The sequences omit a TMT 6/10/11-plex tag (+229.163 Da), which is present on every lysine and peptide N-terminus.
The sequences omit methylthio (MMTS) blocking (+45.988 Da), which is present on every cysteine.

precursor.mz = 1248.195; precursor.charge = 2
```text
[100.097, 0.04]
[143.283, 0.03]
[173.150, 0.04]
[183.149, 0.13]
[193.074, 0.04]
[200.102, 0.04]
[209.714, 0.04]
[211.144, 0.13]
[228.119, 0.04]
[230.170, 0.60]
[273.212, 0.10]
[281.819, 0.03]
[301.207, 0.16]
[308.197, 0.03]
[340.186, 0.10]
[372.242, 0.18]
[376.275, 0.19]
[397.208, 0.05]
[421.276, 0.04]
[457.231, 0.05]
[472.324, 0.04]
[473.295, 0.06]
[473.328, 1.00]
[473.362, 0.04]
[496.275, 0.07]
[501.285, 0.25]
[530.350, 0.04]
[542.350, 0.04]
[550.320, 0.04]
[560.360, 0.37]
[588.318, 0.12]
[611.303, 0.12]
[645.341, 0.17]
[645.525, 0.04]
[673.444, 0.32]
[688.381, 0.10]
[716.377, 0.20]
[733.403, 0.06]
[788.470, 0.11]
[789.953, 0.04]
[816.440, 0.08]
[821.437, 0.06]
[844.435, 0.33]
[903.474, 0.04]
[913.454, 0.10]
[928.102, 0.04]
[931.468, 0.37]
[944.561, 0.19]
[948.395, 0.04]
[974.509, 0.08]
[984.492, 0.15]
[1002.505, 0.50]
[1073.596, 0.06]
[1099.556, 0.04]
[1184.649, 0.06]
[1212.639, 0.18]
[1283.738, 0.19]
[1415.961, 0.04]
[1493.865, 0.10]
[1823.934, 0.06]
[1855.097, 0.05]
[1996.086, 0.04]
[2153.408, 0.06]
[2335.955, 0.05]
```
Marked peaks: 473.328: y2 | 230.170: tag ion | 1002.505: b9 | 560.360: y3 | 931.468: b8 | 844.435: b7 | 673.444: y4 | 501.285: b3 | 716.377: b6 | 944.561: y7 | 1283.738: y10 | 376.275: y1 | 1212.639: b11 | 372.242: b2 | 645.341: b5 | 301.207: b1 | 984.492: b9-H2O | 211.144: PL internal | 183.149: PL-CO internal | 611.303: PLEGVD internal | 588.318: b4 | 788.470: y5 | 340.186: PLE internal | 273.212: a1 | 1493.865: y12 | 913.454: b8-H2O | 688.381: a6 | 974.509: a9 | 816.440: a7 | 496.275: PLEGV internal | 1184.649: a11 | 473.295: a3 | 1073.596: y8 | 397.208: PLEG internal | 903.474: a8 | 200.102: AQ internal | 550.320: PLPLE internal | 1099.556: b10 | 542.350: y3-H2O | 308.197: PLP internal
Ranked matches:
- AAESGAQSAPLPLEGVDISPK: secure
Mods: only the fixed ones; Chemical formula: C104[13C]8H185N25[15N]2O36; Calculated monoisotopic mass: 2494.3685 Da; Intensity explained: 87%; Backbone bonds with an ion: 18 of 20; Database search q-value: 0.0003; Organism: Oryctolagus cuniculus

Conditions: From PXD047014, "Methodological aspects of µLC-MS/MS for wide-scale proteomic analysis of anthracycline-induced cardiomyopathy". The biological source of the sample is Oryctolagus cuniculus. Sample conditions: strain: New Zealand White; material: left ventricular myocardium; tmt channels: daunorubicin-treated and saline control, 3 animals each. The peptides result from digestion with trypsin. Acquired on Q Exactive with HCD.